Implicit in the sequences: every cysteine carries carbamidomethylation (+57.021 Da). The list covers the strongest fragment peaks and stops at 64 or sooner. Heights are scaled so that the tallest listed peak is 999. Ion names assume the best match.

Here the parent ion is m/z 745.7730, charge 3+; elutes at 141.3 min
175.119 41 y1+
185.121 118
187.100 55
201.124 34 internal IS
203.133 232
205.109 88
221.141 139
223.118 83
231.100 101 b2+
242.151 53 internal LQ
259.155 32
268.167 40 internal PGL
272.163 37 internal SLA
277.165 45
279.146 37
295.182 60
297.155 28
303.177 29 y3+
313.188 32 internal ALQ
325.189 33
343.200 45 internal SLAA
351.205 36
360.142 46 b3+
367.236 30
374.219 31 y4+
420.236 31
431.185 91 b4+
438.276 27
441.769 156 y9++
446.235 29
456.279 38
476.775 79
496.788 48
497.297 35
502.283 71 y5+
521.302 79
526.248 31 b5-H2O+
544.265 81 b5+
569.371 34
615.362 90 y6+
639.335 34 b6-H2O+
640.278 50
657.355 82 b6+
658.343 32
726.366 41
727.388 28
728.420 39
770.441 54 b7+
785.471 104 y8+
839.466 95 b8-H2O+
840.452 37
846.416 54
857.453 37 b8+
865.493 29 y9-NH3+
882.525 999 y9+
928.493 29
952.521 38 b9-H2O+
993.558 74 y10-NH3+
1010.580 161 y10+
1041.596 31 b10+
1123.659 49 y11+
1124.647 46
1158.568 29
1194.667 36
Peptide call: TEEAILISLAALQPGLIQAGAR
Reliability: almost certain, 99%
Molecular formula: C99H171N27O31; Precursor mass error: +15.1 ppm; Share of listed intensity explained: 60%; Backbone bonds with an ion: 17 of 21; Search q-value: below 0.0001; Species: Homo sapiens; Measured neutral mass: 2234.297 Da

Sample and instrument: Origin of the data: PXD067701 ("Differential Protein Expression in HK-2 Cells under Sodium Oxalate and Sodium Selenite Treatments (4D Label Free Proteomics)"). The sample was obtained from Homo sapiens. Recorded for this sample: strain: HK-2; material: cells. The protease here was trypsin. Run on Q Exactive, fragmented with HCD.